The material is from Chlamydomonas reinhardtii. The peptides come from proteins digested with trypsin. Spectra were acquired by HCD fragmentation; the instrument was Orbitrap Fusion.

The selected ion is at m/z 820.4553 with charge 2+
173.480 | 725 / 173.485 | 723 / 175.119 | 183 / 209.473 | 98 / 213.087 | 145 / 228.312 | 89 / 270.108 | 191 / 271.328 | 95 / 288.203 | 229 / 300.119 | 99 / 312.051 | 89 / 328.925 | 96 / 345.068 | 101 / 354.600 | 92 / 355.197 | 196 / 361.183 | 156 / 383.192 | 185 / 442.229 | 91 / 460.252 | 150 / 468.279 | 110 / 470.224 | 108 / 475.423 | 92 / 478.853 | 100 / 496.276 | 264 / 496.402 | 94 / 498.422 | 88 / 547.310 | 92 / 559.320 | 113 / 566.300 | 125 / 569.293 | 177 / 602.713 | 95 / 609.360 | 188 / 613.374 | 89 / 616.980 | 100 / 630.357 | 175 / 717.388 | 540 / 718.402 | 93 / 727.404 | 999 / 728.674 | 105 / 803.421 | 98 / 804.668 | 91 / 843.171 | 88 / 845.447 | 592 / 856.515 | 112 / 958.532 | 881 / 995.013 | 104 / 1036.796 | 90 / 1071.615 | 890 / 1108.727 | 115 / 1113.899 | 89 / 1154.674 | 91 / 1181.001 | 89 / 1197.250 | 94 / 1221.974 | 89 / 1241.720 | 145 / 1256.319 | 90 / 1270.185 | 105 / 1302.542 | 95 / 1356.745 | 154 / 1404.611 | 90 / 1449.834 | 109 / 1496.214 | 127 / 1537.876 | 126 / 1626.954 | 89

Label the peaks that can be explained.
175.119  y1
361.183  y3
460.252  y4
559.320  y5
630.357  y6
717.388  y7
845.447  y8
958.532  y9
1071.615  y10
1241.720  y12
1356.745  y13
727.404  y14 2+
569.293  b6
718.402  y14-H2O 2+
213.087  internal-PD
270.108  internal-PDG
300.119  internal-SPD
383.192  internal-PDGL
496.276  internal-PDGLL
609.360  internal-PDGLLL

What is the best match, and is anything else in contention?
VSPDGLLLQSAVVADR
Confidence: 99%
Competing matches: nothing close

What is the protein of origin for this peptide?
2-oxoadipate dioxygenase/decarboxylase (CHLRE_07g342800v5, A0A2K3DKL5), residues 310 to 325.

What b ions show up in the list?
b6.